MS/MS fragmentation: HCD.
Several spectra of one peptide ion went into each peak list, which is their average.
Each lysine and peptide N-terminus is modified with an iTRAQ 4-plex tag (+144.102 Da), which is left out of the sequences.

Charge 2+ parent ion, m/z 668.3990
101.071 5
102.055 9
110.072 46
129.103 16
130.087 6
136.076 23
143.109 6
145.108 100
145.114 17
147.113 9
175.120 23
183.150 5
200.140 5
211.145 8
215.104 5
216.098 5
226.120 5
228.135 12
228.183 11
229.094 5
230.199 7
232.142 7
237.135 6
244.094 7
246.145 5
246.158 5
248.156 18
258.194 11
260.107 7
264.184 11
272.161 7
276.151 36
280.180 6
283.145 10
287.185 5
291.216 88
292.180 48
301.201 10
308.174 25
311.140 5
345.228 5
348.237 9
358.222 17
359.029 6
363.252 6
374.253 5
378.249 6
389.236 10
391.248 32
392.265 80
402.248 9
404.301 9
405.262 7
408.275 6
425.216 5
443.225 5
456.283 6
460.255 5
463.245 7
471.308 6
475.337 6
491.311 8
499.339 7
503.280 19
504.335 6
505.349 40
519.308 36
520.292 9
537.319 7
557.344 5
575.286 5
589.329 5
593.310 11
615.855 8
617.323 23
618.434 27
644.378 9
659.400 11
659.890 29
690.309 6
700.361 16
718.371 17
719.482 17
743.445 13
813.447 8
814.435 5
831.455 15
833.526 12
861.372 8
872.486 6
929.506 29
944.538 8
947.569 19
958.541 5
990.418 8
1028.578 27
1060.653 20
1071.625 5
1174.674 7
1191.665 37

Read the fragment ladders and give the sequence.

The precursor at m/z 668.3990, charge 2+, has a neutral mass of 1334.783 Da.

y series, C-terminal end first, starting from the mass of water plus a proton (19.018):
y1 291.216: +272.198 = K(+144.10)
y2 392.265: +101.049 = T
y3 505.349: +113.084 = L/I
y4 618.434: +113.085 = L/I
y5 719.482: +101.048 = T
y6 833.526: +114.044 = N
y7 947.569: +114.043 = N
y8 1060.653: +113.084 = L/I
The last y ion falls 275.14 short of MH+, which corresponds to M with the terminal +144.10

The b-ion series, read from the N-terminus, with a start of 1.007 (one proton):
b1 276.151: +275.144 = M with the terminal +144.10
b2 389.236: +113.085 = L/I
b3 503.280: +114.044 = N
b4 617.323: +114.043 = N
b5 718.371: +101.048 = T
b6 831.455: +113.084 = L/I
b7 944.538: +113.083 = L/I
The gap from the last b ion to the whole peptide (MH+, less water) is 373.24, which corresponds to a gap that fits K(+144.10) + T (order open)

The match is MLNNTLITK (calculated mass 1334.784 Da). Note that the steps do not separate L from I.

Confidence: confident
Annotated peaks: 145.108 is tag ion, 291.216 is y1, 392.265 is y2, 505.349 is y3, 276.151 is b1, 659.890 is parent-NH3 2+, 618.434 is y4, 617.323 is b4, 1060.653 is y8, 947.569 is y7, 503.280 is b3, 248.156 is a1, 718.371 is b5, 719.482 is y5, 700.361 is b5-H2O, 831.455 is b6, 833.526 is y6, 659.400 is parent-H2O 2+, 389.236 is b2, 813.447 is b6-H2O, 944.538 is b7, 814.435 is b6-NH3, 374.253 is y2-H2O, 443.225 is int LNNT, 589.329 is a4